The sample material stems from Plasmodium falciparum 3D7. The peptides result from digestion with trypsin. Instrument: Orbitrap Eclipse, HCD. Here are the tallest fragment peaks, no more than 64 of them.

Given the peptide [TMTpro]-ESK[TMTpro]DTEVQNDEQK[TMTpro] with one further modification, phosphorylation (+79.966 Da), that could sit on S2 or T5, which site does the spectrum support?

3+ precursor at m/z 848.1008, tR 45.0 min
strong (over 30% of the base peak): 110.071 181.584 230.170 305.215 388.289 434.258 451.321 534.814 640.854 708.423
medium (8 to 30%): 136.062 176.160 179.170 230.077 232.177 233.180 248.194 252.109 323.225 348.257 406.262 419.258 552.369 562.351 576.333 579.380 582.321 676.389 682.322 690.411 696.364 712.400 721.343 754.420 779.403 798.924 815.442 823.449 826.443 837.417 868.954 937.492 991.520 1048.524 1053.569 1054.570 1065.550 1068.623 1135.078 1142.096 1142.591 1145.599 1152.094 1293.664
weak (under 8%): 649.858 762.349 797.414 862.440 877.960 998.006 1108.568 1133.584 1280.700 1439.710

Fits T5, not S2: b(4)++ at 534.814 and b(4) at 1068.623. Result: site T5, [TMTpro]-ESK[TMTpro]DT[Phospho]EVQNDEQK[TMTpro].

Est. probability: 99%
Ion assignments:
- y(1) +K[TMTpro], 451.321
- y(2) +Q, 579.380
- y(3) +E, 708.423
- y(4) +D, 823.449
- y(5) +N, 937.492
- y(6) +Q, 1065.550
- y(8) +EV, 1293.664
- b(1) +[TMTpro]-E, 434.258
- b(4) +SK[TMTpro]D, 1068.623
- b(4)++, 534.814
- y(2)-NH3, 562.351
- y(3)-H2O, 690.411
- y(6)-NH3, 1048.524
- b(5)-H3PO4++, 576.333
- b(6)-H3PO4, 1280.700
- b(6)-H3PO4++, 640.854
- b(8)-H3PO4++, 754.420
- b(10)-H3PO4++, 868.954
- a(1), 406.262
- prec-H3PO4+++, 815.442
- cleaved tag, 305.215